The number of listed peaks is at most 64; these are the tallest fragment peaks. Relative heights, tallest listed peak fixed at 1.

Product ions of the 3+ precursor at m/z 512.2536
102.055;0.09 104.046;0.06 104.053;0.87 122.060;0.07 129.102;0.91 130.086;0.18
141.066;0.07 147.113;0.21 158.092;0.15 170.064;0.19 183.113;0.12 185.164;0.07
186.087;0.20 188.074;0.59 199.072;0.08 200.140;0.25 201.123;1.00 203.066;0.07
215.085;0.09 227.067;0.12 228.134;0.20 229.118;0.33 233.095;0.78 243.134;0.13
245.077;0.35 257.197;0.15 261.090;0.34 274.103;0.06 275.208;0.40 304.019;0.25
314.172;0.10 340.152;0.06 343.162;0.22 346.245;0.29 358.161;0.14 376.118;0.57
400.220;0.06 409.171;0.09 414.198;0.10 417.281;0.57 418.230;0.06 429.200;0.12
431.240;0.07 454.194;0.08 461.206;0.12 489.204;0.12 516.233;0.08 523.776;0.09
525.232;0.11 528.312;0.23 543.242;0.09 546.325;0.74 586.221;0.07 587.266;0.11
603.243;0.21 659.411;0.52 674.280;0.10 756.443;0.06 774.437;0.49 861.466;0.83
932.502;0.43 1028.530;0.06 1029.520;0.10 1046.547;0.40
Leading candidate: MEDLNASDIEAAKK (very strong)
Elemental formula: C63H107N17O25S
Calculated mass: 1533.7345 Da
Explained intensity: 86%
Backbone bonds with an ion: 12 of 13
Organism: Helicobacter cinaedi
Precursor neutral mass: 1533.739 Da
Residues whose order the peaks leave open: M1-E2
Peak annotations:
102.055;0.09[immonium E] 104.046;0.06[?] 104.053;0.87[immonium M] 122.060;0.07[?] 129.102;0.91[y1-H2O] 130.086;0.18[y1-NH3]
141.066;0.07[?] 147.113;0.21[y1] 158.092;0.15[internal NA-CO] 170.064;0.19[?] 183.113;0.12[?] 185.164;0.07[?]
186.087;0.20[internal NA] 188.074;0.59[?] 199.072;0.08[?] 200.140;0.25[internal AK] 201.123;1.00[internal DL-CO] 203.066;0.07[internal SD]
215.085;0.09[?] 227.067;0.12[internal ED-H2O] 228.134;0.20[internal LN] 229.118;0.33[internal DL] 233.095;0.78[a2] 243.134;0.13[internal IE]
245.077;0.35[internal ED] 257.197;0.15[y2-H2O] 261.090;0.34[b2] 274.103;0.06[internal ASD] 275.208;0.40[y2] 304.019;0.25[?]
314.172;0.10[internal IEA] 340.152;0.06[internal EDL-H2O] 343.162;0.22[internal DLN] 346.245;0.29[y3] 358.161;0.14[internal EDL] 376.118;0.57[b3]
400.220;0.06[internal EAAK] 409.171;0.09[?] 414.198;0.10[internal DLNA] 417.281;0.57[y4] 418.230;0.06[?] 429.200;0.12[internal DIEA]
431.240;0.07[y8++] 454.194;0.08[?] 461.206;0.12[a4] 489.204;0.12[b4] 516.233;0.08[?] 523.776;0.09[y10++]
525.232;0.11[?] 528.312;0.23[y5-H2O] 543.242;0.09[?] 546.325;0.74[y5] 586.221;0.07[b5-NH3] 587.266;0.11[?]
603.243;0.21[b5] 659.411;0.52[y6] 674.280;0.10[b6] 756.443;0.06[?] 774.437;0.49[y7] 861.466;0.83[y8]
932.502;0.43[y9] 1028.530;0.06[y10-H2O] 1029.520;0.10[y10-NH3] 1046.547;0.40[y10]

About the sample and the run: The sample comes from Helicobacter cinaedi CCUG 18818 = ATCC BAA-847. Sample conditions: strain: ATCC BAA-847. The protease used was trypsin. Acquisition was done on Q Exactive HF.